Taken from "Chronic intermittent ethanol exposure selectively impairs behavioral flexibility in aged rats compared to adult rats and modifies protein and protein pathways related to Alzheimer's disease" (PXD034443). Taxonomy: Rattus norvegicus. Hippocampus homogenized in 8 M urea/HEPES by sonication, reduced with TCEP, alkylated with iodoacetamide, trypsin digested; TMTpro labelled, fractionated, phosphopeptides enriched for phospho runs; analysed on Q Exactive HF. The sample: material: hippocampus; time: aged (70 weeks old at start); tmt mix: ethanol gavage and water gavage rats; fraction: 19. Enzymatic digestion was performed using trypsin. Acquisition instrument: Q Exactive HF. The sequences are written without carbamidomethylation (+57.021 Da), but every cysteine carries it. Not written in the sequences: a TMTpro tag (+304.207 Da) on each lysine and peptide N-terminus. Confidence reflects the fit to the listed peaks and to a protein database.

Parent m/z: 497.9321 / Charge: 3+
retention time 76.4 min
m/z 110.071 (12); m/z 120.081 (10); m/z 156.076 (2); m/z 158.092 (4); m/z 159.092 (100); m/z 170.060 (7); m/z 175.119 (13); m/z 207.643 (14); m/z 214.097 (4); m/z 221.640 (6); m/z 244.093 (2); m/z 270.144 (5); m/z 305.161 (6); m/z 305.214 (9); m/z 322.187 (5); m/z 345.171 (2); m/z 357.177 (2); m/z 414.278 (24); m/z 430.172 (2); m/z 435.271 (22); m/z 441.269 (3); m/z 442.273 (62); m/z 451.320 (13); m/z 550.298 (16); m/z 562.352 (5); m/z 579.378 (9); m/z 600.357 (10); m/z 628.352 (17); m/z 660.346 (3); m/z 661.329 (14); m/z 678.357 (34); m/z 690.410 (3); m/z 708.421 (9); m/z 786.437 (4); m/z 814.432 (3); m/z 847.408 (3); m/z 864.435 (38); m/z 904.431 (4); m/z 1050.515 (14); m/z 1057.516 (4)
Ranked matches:
- HWWQDLFR [confident]
Mods: only the fixed ones
Elemental formula: C66[13C]7H99N17[15N]2O15
Theoretical neutral mass: 1490.7744 Da
Bonds covered: 7 of 7
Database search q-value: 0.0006
Neutral mass: 1490.774 Da
Stretches of unproven order: none
Assigned peaks:
- immonium H, 110.071
- immonium F, 120.081
- y1-NH3, 158.092
- immonium W, 159.092
- y1, 175.119
- b1++, 221.640
- internal QD, 244.093
- y2-NH3, 305.161
- cleaved tag, 305.214
- y2, 322.187
- internal QDL, 357.177
- a1, 414.278
- internal WQD, 430.172
- y3, 435.271
- b1, 442.273
- y4, 550.298
- a2, 600.357
- b2, 628.352
- y5-H2O, 660.346
- y5-NH3, 661.329
- y5, 678.357
- a3, 786.437
- b3, 814.432
- y6-NH3, 847.408
- y6, 864.435
- y7, 1050.515
- b5, 1057.516